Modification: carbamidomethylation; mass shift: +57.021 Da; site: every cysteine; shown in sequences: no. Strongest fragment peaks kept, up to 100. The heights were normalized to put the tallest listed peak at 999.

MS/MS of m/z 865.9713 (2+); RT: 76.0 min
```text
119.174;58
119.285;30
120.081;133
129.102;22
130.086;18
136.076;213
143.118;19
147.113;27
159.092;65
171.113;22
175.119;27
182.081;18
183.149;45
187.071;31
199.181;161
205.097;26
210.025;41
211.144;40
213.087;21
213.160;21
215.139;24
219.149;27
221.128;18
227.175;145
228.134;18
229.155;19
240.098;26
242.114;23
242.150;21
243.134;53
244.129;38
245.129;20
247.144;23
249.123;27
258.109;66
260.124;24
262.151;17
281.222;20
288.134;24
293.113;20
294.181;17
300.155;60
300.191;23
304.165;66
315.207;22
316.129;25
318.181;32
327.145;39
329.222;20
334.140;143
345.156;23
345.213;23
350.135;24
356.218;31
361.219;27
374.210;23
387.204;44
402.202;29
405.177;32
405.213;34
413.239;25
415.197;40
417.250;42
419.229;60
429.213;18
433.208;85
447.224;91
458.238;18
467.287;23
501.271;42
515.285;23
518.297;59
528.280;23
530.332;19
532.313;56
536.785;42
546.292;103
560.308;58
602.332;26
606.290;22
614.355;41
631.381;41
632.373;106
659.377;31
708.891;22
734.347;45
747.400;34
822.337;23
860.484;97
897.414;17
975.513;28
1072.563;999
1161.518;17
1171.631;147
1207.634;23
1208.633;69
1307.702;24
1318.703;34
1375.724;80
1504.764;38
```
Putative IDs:
* ILEGFVPDIDATVVSR, near certain
Modified residues: none
Monoisotopic mass: 1729.9251 Da
Error: +1.7 ppm
Bonds covered: 12 of 15
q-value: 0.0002
Precursor neutral mass: 1729.928 Da
Fragment annotation: 120.081 is Imm-F | 175.119 is y1+ | 187.071 is internal-EG | 199.181 is a2+ | 205.097 is internal-GF | 213.087 is internal-PD | 215.139 is internal-LE-CO | 219.149 is internal-FV-CO | 227.175 is b2+ | 243.134 is internal-LE | 247.144 is internal-FV | 262.151 is y2+ | 300.155 is internal-LEG | 300.191 is internal-TVV | 304.165 is internal-GFV | 316.129 is internal-EGF-H2O | 334.140 is internal-EGF | 356.218 is b3+ | 361.219 is y3+ | 413.239 is b4+ | 433.208 is internal-EGFV | 447.224 is internal-LEGF | 532.313 is a5+ | 536.785 is y10++ | 560.308 is b5+ | 631.381 is a6+ | 632.373 is y6+ | 659.377 is b6+ | 747.400 is y7+ | 860.484 is y8+ | 975.513 is y9+ | 1072.563 is y10+ | 1171.631 is y11+ | 1318.703 is y12+ | 1375.724 is y13+ | 1504.764 is y14+

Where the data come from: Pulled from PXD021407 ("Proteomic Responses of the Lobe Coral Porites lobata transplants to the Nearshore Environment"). Species sampled: Porites lobata. Cleaved with trypsin. Data were collected with HCD fragmentation on Q Exactive.